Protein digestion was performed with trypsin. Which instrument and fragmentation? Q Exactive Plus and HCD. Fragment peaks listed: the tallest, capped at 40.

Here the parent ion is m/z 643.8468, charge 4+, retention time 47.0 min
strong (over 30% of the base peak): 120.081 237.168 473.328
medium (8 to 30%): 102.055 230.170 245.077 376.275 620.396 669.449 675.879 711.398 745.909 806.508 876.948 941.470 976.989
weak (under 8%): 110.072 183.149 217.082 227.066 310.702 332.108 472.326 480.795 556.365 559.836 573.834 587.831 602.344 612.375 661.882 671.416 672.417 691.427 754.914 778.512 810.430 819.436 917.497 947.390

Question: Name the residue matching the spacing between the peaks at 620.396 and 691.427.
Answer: Subtraction gives 71.031, which matches the residue mass of alanine (A) (71.037).

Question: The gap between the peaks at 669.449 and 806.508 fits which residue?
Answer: Between the peaks lies a gap of 137.059, matching histidine (H), for which the residue mass is 137.059.

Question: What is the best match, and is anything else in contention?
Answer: (tmt)-GVVAIHPGWGFASEDEAFPK(tmt) (confidence 0.99)

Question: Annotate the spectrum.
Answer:
  102.055 immonium E
  110.072 immonium H
  120.081 immonium F
  217.082 SE internal
  227.066 ED-18 internal
  230.170 cleaved tag
  237.168 y2^2+
  245.077 ED internal
  310.702 y3^2+
  332.108 SED internal
  376.275 y1
  473.328 y2
  480.795 b8^2+
  556.365 b4
  573.834 b9^2+
  602.344 b10^2+
  620.396 y3
  669.449 b5
  675.879 b11^2+
  691.427 y4
  711.398 b12^2+
  745.909 b13-18^2+
  754.914 b13^2+
  778.512 a6
  806.508 b6
  810.430 b14-18^2+
  819.436 b14^2+
  876.948 b15^2+
  917.497 y6-18
  941.470 b16^2+
  976.989 b17^2+

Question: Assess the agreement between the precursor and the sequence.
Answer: Taking 643.8455 as the calculated m/z, the error equals +2.1 ppm.

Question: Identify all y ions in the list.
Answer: y1, y2, y3 and y4.

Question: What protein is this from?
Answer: pyruvate carboxylase (E8L03_04525, A0ABX6NCB6), residues 86 to 105; number of other genes with the same peptide: 1.

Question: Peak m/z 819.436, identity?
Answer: The signal at m/z 819.436 is annotated b14^2+: the first 14 residues (GVVAIHPGWGFASE), charge 2+.